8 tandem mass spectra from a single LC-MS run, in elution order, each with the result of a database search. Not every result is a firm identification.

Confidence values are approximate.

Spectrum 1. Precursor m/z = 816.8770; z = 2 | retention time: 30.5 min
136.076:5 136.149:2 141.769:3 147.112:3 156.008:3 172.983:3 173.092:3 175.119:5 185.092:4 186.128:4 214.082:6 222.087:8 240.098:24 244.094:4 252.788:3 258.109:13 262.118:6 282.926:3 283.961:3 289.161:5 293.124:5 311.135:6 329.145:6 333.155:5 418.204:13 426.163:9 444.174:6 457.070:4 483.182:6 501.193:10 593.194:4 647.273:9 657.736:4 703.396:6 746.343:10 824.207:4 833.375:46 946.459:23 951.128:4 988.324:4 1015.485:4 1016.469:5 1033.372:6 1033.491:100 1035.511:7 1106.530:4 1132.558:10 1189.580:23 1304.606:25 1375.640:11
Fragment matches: 175.12 [y1] | 289.16 [y2] | 418.20 [y3] | 647.27 [y5] | 746.34 [y6] | 833.38 [y7] | 946.46 [y8] | 1033.49 [y9] | 1132.56 [y10] | 1189.58 [y11] | 1304.61 [y12] | 1375.64 [y13] | 258.11 [b2] | 329.15 [b3] | 444.17 [b4] | 501.19 [b5] | 1015.49 [y9-H2O] | 1016.47 [y9-NH3] | 240.10 [b2-H2O] | 311.14 [b3-H2O] | 426.16 [b4-H2O] | 483.18 [b5-H2O] | 173.09 [int(TA)] | 244.09 [int(EN)]
Call: [Acetyl]-NTADGVSISVNDENR (0.80)

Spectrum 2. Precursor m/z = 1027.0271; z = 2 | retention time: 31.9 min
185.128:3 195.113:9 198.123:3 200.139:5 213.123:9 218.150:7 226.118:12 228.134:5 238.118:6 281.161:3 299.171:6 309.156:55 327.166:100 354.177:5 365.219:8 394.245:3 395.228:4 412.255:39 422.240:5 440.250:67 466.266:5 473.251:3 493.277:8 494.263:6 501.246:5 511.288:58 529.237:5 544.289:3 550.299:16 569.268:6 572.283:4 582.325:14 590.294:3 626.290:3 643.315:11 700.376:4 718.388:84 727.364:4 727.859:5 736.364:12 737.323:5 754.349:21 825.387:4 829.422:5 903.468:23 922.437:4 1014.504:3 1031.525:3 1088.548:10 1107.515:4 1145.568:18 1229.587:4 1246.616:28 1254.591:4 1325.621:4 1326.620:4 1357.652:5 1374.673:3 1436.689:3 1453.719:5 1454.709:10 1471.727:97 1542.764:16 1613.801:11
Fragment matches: 218.15 [y2] | 365.22 [y3] | 493.28 [y5] | 550.30 [y6] | 718.39 [y8] | 903.47 [y10] | 1031.53 [y11] | 1088.55 [y12] | 1145.57 [y13] | 1246.62 [y14] | 1374.67 [y15] | 1471.73 [y16] | 736.36 [y16^2+] | 1542.76 [y17] | 1613.80 [y18] | 213.12 [b2] | 327.17 [b3] | 440.25 [b4] | 511.29 [b5] | 582.33 [b6] | 200.14 [y2-H2O] | 829.42 [y9-NH3] | 1014.50 [y11-NH3] | 1229.59 [y14-NH3] | 1357.65 [y15-NH3] | 1453.72 [y16-H2O] | 1454.71 [y16-NH3] | 727.36 [y16-H2O^2+] | 727.86 [y16-NH3^2+] | 195.11 [b2-H2O] | 309.16 [b3-H2O] | 422.24 [b4-H2O] | 494.26 [b5-NH3] | 185.13 [a2] | 299.17 [a3] | 412.26 [a4] | 198.12 [int(PQ-CO)] | 226.12 [int(PQ)] | 228.13 [int(NI)] | 354.18 [int(GQPA)] | 501.25 [int(PAGGAF)] | 569.27 [int(PQTGGQ)]
Call: [Delta:H(2)C(2)]-VSNIAAPQTGGQGQPAGGAFAK (0.90)
Modified residues: an acetaldehyde adduct on the N-terminus; Backbone bonds with an ion: 16 of 21; Protein match: Hypothetical lipoprotein (Fjoh_0248, A5FND4); Taxon: Flavobacterium johnsoniae; Order not fixed by the main ion series: V1-S2, G13-Q14, P15-A16, G18-A19, A21-K22

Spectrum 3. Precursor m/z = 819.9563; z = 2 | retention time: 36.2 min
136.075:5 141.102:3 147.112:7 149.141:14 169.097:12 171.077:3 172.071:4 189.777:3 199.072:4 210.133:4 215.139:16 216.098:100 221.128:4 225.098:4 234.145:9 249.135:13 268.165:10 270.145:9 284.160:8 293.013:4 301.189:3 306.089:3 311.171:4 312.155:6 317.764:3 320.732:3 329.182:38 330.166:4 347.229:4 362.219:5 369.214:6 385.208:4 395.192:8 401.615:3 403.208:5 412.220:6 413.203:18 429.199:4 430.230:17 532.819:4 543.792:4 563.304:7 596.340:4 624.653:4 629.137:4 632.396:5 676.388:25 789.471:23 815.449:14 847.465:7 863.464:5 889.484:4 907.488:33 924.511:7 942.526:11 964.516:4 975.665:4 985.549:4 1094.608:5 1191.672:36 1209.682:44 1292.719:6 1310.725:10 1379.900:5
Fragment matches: 147.11 [y1] | 234.15 [y2] | 347.23 [y3] | 563.30 [y5] | 676.39 [y6] | 789.47 [y7] | 942.53 [y8] | 1209.68 [y11] | 1310.73 [y12] | 216.10 [b2] | 329.18 [b3] | 430.23 [b4] | 924.51 [y8-H2O] | 1191.67 [y11-H2O] | 596.34 [y11-H2O^2+] | 1292.72 [y12-H2O] | 199.07 [b2-NH3] | 311.17 [b3-H2O] | 312.16 [b3-NH3] | 412.22 [b4-H2O] | 413.20 [b4-NH3] | 301.19 [a3] | 141.10 [int(PA-CO)] | 169.10 [int(PA)] | 215.14 [int(IT)] | 268.17 [int(PAV)] | 270.15 [int(TPA)] | 330.17 [int(ITD)] | 369.21 [int(TPAV)]
Call: TNITPAVH[Oxidation]IITDLSK (0.75)

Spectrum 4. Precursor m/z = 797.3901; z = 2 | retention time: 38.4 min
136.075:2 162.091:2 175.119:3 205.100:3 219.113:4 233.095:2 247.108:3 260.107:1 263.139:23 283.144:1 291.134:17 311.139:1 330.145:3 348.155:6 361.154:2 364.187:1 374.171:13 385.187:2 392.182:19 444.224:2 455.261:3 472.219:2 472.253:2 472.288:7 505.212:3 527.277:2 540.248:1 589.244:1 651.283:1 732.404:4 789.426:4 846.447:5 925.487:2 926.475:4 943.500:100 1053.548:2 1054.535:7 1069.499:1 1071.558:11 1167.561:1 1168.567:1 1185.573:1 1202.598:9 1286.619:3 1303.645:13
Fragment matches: 175.12 [y1] | 472.29 [y4] | 732.40 [y6] | 789.43 [y7] | 846.45 [y8] | 943.50 [y9] | 472.25 [y9^2+] | 1071.56 [y10] | 1202.60 [y11] | 1303.65 [y12] | 291.13 [b2] | 392.18 [b3] | 651.28 [b5] | 455.26 [y4-NH3] | 925.49 [y9-H2O] | 926.48 [y9-NH3] | 1053.55 [y10-H2O] | 1054.54 [y10-NH3] | 527.28 [y10-H2O^2+] | 1185.57 [y11-NH3] | 1286.62 [y12-NH3] | 374.17 [b3-H2O] | 505.21 [b4-H2O] | 263.14 [a2] | 364.19 [a3] | 205.10 [int(TM-CO)] | 233.10 [int(TM)] | 260.11 [int(MQ)] | 330.15 [int(YPS-H2O)] | 348.16 [int(YPS)] | 361.15 [int(TMQ)] | 472.22 [int(PGGPY)] | 136.08 [imm(Y)]
Call: [Delta:H(2)C(2)]-TYTMQPGGPYPSLR (0.65)

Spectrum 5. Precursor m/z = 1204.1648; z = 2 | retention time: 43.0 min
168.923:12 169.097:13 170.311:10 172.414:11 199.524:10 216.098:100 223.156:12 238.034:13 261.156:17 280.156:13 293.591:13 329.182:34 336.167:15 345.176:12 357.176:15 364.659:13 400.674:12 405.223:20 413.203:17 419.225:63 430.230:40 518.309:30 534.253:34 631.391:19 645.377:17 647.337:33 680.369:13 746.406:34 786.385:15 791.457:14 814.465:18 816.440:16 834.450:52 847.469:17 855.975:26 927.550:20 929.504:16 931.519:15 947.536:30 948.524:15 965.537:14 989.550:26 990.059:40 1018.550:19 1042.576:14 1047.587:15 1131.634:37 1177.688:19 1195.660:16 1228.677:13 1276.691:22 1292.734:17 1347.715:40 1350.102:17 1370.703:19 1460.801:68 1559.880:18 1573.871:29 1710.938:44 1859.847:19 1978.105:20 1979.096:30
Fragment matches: 261.16 [y2] | 419.23 [y4] | 534.25 [y5] | 647.34 [y6] | 746.41 [y7] | 931.52 [y8] | 1018.55 [y9] | 1131.63 [y10] | 1347.72 [y12] | 1460.80 [y13] | 1573.87 [y14] | 1710.94 [y15] | 855.98 [y15^2+] | 1978.11 [y18] | 989.55 [y18^2+] | 216.10 [b2] | 329.18 [b3] | 430.23 [b4] | 834.45 [b8] | 947.54 [b9] | 1276.69 [b12] | 345.18 [y3-NH3] | 847.47 [y15-NH3^2+] | 413.20 [b4-NH3] | 680.37 [b7-NH3] | 816.44 [b8-H2O] | 1195.66 [parent-NH3^2+] | 169.10 [int(PA)] | 405.22 [int(PAVH)] | 518.31 [int(PAVHI)] | 631.39 [int(PAVHII)] | 990.06 [y18^2+ isotope] | 1979.10 [y18 isotope]
Call: TNITPAVHIITDLSK[Carbamidomethyl]VIDGTNK (0.90)
Modified residues: carbamidomethylation on K15; Backbone bonds with an ion: 15 of 21; Protein match: Hypothetical lipoprotein (Fjoh_5006, A5F9W8); Taxon: Flavobacterium johnsoniae; Order not fixed by the main ion series: T1-N2, P5-V7, T11-D12, G19-T20, N21-K22

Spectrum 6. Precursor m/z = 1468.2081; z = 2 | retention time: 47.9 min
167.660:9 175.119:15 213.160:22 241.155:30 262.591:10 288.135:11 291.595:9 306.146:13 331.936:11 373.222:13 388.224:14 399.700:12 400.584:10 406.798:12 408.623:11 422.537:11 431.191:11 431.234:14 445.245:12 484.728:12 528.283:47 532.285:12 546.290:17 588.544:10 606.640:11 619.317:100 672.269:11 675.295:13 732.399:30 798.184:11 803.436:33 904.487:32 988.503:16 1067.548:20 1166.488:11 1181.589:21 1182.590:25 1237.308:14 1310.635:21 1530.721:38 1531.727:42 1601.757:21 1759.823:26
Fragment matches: 175.12 [y1] | 431.23 [y4] | 532.29 [y5] | 619.32 [y6] | 732.40 [y7] | 803.44 [y8] | 904.49 [y9] | 1067.55 [y10] | 1181.59 [y11] | 1310.64 [y12] | 1530.72 [y14] | 1601.76 [y15] | 1759.82 [y17] | 241.16 [b2] | 388.22 [b3] | 445.25 [b4] | 546.29 [b5] | 988.50 [b9] | 528.28 [b5-H2O] | 213.16 [a2] | 288.14 [int(FGT-H2O)] | 306.15 [int(FGT)] | 1182.59 [y11 isotope] | 1531.73 [y14 isotope]
Call: [Acetyl]-VVFGTINNTSTGTAGYENYTAISTNAAR (0.90)
Modified residues: acetylation on the N-terminus; Backbone bonds with an ion: 18 of 27; Protein match: Peptidase family M4, thermolysin (Fjoh_0886, A5FLJ5); Taxon: Flavobacterium johnsoniae; Order not fixed by the main ion series: V1-V2, I6-T9, S10-T11, G12-T13, G15-Y16, N25-A27

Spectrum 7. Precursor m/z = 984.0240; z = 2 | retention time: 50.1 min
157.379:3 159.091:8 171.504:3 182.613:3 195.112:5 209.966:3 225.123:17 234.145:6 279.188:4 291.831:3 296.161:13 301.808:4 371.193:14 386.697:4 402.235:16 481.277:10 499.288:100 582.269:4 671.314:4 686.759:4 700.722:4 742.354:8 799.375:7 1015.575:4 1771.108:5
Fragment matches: 234.15 [y2] | 402.24 [y4] | 499.29 [y5] | 671.31 [b6] | 742.35 [b7] | 799.38 [b8] | 481.28 [y5-H2O] | 225.12 [b2-H2O] | 296.16 [b3-H2O] | 195.11 [int(PP)] | 159.09 [imm(W)]
Call: [Acetyl]-VTAWGNAGIGSIWLPPASK (0.40)

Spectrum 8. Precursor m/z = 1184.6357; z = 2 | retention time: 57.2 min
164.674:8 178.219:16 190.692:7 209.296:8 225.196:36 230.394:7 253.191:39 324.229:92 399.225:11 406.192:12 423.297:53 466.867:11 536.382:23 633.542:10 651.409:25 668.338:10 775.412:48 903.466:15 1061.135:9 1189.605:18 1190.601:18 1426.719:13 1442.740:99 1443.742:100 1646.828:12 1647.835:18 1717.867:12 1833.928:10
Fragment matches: 775.41 [y6] | 903.47 [y7] | 1189.61 [y10] | 1442.74 [y13] | 1646.83 [y15] | 1717.87 [y16] | 253.19 [b2] | 324.23 [b3] | 423.30 [b4] | 536.38 [b5] | 651.41 [b6] | 225.20 [a2] | 399.23 [int(AVLD)] | 1190.60 [y10 isotope] | 1443.74 [y13 isotope] | 1647.84 [y15 isotope]
Call: [Delta:H(2)C(2)]-IIAVLDAGFPGVNTAQPFENLR (0.40)

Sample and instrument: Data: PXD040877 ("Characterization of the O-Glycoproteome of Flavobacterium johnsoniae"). The sample was taken from Flavobacterium johnsoniae UW101. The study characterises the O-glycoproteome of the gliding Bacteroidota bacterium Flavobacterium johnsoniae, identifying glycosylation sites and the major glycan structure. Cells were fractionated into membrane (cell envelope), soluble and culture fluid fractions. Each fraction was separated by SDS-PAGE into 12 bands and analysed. Protein digestion was performed with trypsin. Instrument used: Orbitrap Fusion Lumos.